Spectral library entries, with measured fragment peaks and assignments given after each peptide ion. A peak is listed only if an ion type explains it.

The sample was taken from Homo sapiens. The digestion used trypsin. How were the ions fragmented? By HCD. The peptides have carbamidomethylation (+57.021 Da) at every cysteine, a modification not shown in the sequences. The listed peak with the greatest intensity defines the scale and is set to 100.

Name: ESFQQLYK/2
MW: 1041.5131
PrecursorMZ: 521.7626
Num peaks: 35
120.081 100 immonium F
129.102 17 y(1)-18
130.086 23 y(1)-17
136.075 9 immonium Y
147.112 39 y(1)
189.086 10 a(2)
199.071 16 b(2)-18
207.112 11 internal-SF-28
214.154 4 internal-QL-28
217.081 6 b(2)
235.107 3 internal-SF
242.149 5 internal-QL
257.123 8 internal-QQ
276.133 21 internal-FQ
292.164 6 y(2)-18
310.175 55 y(2)
346.138 11 b(3)-18
363.165 13 internal-SFQ
404.191 8 internal-FQQ
405.212 14 y(6)-17^2+
413.725 7 y(6)^2+
423.258 24 y(3)
474.196 16 b(4)-18
491.222 6 internal-SFQQ
517.275 4 internal-FQQL
533.308 11 y(4)-18
534.292 26 y(4)-17
551.317 34 y(4)
602.254 16 b(5)-18
662.349 42 y(5)-17
679.375 29 y(5)
715.337 9 b(6)-18
809.416 3 y(6)-17
826.442 25 y(6)
913.475 9 y(7)
Estimated confidence: 99%